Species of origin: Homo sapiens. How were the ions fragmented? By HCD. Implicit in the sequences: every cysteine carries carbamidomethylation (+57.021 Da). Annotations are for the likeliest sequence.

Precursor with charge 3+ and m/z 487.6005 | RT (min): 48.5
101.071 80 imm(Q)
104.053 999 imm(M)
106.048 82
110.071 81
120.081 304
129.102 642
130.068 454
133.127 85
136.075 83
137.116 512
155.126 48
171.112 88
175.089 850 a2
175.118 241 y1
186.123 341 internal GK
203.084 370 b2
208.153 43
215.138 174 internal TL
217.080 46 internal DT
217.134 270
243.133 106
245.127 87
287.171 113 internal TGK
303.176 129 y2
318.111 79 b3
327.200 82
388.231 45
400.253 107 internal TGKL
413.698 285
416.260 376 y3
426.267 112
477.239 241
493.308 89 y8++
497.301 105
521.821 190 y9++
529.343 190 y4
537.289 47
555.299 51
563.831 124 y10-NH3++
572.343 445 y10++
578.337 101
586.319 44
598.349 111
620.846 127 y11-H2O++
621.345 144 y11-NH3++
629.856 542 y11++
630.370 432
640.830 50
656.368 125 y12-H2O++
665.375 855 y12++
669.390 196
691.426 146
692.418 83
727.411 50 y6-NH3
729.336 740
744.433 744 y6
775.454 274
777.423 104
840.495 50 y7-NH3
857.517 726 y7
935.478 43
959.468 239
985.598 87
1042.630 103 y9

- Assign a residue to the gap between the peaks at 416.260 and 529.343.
  Delta = 113.083; match: leucine or isoleucine (L/I) (residue mass 113.084).

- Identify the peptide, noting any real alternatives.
  MADTGKLNTLLQR
P(correct): 0.99